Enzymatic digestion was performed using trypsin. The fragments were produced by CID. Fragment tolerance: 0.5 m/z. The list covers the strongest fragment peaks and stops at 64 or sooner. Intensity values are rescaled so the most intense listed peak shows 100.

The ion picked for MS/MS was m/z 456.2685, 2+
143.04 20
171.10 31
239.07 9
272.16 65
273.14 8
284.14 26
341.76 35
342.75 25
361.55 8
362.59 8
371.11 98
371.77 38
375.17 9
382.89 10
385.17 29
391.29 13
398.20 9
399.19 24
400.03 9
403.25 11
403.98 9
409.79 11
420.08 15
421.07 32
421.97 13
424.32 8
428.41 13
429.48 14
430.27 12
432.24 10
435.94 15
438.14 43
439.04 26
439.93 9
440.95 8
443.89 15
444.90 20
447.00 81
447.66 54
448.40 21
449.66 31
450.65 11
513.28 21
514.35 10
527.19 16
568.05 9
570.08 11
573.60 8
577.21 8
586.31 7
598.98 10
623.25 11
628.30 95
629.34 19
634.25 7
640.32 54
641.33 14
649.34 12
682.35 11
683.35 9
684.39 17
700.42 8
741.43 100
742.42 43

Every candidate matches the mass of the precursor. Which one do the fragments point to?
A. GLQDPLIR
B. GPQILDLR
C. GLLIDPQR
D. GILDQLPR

D, peptide GILDQLPR.

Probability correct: 95%
Peak identities: 741.43 (y6), 371.11 (y6²⁺), 628.30 (y5), 447.00 (p-H2O²⁺), 272.16 (y2), 640.32 (b6), 742.42 (y6 M+1), 171.10 (b2), 385.17 (y3), 284.14 (b3), 399.19 (b4), 513.28 (y4), 143.04 (a2), 629.34 (y5 M+1), 527.19 (b5), 641.33 (b6 M+1), 514.35 (y4 M+1), 400.03 (b4 M+1)